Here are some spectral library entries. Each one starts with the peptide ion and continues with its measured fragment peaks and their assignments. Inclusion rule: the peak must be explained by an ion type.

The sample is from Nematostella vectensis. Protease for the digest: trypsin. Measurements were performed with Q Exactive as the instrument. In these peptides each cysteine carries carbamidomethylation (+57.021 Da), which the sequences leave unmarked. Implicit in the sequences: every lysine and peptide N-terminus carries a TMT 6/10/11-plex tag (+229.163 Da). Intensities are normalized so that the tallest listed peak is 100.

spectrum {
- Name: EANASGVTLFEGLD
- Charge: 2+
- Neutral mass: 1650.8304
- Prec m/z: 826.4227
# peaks
(102.055,10) [immonium E]
(120.081,61) [immonium F]
(143.118,24) [internal GL-CO]
(171.112,21) [internal GL]
(187.071,8) [internal EG]
(187.143,6) [internal TL-CO]
(215.139,7) [internal TL]
(230.169,23) [cleaved tag]
(233.164,12) [internal LF-CO]
(247.128,9) [y2]
(249.122,15) [internal FE-CO]
(261.159,4) [internal LF]
(277.117,25) [internal FE]
(334.138,26) [internal FEG]
(359.212,9) [b1]
(430.248,11) [b2]
(544.290,14) [b3]
(615.327,24) [b4]
(702.361,28) [b5]
(741.369,10) [b6-H2O]
(759.381,65) [b6]
(830.448,11) [a7]
(840.441,5) [b7-H2O]
(858.447,44) [b7]
(941.486,100) [b8-H2O]
(959.497,53) [b8]
(1054.562,17) [b9-H2O]
(1072.581,23) [b9]
(1219.649,8) [b10]
}
Posterior probability: 99%